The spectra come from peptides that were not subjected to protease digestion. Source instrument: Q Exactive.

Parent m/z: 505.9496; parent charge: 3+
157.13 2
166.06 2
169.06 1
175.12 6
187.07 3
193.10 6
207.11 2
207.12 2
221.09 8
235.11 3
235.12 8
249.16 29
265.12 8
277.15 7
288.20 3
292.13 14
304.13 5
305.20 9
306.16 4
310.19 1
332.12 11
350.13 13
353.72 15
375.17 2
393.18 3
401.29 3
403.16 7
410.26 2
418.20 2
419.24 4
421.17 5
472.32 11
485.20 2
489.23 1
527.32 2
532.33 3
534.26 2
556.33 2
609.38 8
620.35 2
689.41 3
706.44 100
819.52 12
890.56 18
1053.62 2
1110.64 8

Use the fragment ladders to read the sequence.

The neutral mass of the precursor (m/z 505.9496, 3+) is 1514.827 Da.

Series: y; read from: C-terminus; start: water plus a proton (19.018):
y1 175.12: +156.10 = R
y2 288.20: +113.08 = L/I
y3 401.29: +113.09 = L/I
y4 472.32: +71.03 = A
y5 609.38: +137.06 = H
y6 706.44: +97.06 = P
y7 819.52: +113.08 = L/I
y8 890.56: +71.04 = A
y9 1053.62: +163.06 = Y
y10 1110.64: +57.02 = G
Taking the last y ion from MH+ leaves 405.19 = an unread stretch

What the steps support is [405.19]GYALPHALLR; they leave the rest open. Any L could be I.

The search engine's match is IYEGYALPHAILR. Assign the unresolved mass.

- IYE: calculated 405.190, observed 405.19
Whole peptide: calculated 1514.825 Da, measured 1514.827.

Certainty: 99%
Assigned peaks:
  169.06 internal EG-H2O
  175.12 y1+
  187.07 internal EG
  193.10 internal GY-CO
  207.11 internal YA-CO
  207.12 internal PH-CO
  221.09 internal GY
  235.11 internal YA
  235.12 internal PH
  249.16 a2+
  277.15 b2+
  288.20 y2+
  292.13 internal GYA
  305.20 y5++
  306.16 internal PHA
  332.12 internal YEG-H2O
  350.13 internal YEG
  353.72 y6++
  401.29 y3+
  410.26 y7++
  419.24 internal ALPH
  421.17 internal EGYA
  472.32 y4+
  527.32 y9++
  532.33 internal PHAIL
  609.38 y5+
  620.35 y11++
  689.41 y6-NH3+
  706.44 y6+
  819.52 y7+
  890.56 y8+
  1053.62 y9+
  1110.64 y10+